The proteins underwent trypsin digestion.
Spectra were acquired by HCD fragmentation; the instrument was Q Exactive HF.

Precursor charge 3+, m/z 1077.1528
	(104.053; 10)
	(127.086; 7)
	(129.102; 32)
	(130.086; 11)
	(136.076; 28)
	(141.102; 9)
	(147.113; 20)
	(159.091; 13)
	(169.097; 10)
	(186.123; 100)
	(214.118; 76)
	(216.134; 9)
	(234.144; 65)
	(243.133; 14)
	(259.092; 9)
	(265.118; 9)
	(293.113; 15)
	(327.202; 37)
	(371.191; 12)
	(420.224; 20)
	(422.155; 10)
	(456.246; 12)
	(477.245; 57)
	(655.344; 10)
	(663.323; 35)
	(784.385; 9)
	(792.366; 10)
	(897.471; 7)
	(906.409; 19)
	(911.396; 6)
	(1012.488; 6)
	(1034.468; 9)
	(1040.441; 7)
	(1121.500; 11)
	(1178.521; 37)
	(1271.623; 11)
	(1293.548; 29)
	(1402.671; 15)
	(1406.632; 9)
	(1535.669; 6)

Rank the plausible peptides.
NVLEQAELDKMMYEELDGSQNEWGWSK [99%]

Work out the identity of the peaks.
a2 186.123
b2 214.118
y2 234.144
y4 477.245
y10 1178.521
b3 327.202
y5 663.323
y1-H2O 129.102
y11 1293.548
imm Y 136.076
y3 420.224
y1 147.113
y7 906.409
b12 1402.671
internal-YE 293.113
internal-LE 243.133
imm W 159.091
b4 456.246
internal-LEQ 371.191
y9 1121.500
b11 1271.623
y1-NH3 130.086
b6 655.344
imm M 104.053
y6 792.366
internal-YEE 422.155
internal-YE-CO 265.118
y2-H2O 216.134
internal-EE 259.092
y12 1406.632
y8 1034.468
b7 784.385
b8 897.471
b9 1012.488
y13 1535.669

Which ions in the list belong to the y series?
y1, y2, y3, y4, y5, y6, y7, y8, y9, y10, y11, y12 and y13.